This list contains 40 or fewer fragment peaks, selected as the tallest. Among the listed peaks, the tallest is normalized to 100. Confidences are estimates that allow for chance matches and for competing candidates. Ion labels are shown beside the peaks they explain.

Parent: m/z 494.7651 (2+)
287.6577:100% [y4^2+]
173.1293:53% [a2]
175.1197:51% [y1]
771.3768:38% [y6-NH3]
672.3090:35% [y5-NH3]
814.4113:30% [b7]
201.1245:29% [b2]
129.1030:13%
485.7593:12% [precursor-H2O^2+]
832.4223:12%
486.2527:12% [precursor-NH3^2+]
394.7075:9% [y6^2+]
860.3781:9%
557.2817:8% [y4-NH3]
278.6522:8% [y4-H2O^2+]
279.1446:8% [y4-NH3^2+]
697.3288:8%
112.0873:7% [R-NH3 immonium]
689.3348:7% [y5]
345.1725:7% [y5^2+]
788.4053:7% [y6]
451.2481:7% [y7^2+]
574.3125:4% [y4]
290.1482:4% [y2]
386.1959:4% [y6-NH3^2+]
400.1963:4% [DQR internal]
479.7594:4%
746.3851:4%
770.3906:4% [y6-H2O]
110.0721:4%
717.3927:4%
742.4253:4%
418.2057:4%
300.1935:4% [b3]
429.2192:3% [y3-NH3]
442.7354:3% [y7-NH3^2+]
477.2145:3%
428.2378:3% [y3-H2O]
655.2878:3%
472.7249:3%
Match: SLVDQRDR - 0.99
PTMs: none; Theoretical neutral mass: 987.5098 Da; Explained intensity: 86%; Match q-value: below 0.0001; Order not shown by the fragments: Q5-R6

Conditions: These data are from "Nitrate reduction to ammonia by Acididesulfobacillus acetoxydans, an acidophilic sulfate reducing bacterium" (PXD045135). Species sampled: Acididesulfobacillus acetoxydans. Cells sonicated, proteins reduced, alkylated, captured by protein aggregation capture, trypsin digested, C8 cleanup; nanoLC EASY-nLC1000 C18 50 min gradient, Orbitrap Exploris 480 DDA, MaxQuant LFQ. Sample conditions: strain: DSM 29876; material: cells; medium: anoxic basal medium with glycerol and yeast extract; time: mid-exponential phase; treatment: nitrate as electron acceptor (20 mM nitrate). Digestion protease: trypsin. The mass spectrometer used was Orbitrap Exploris 480, with HCD as the fragmentation method.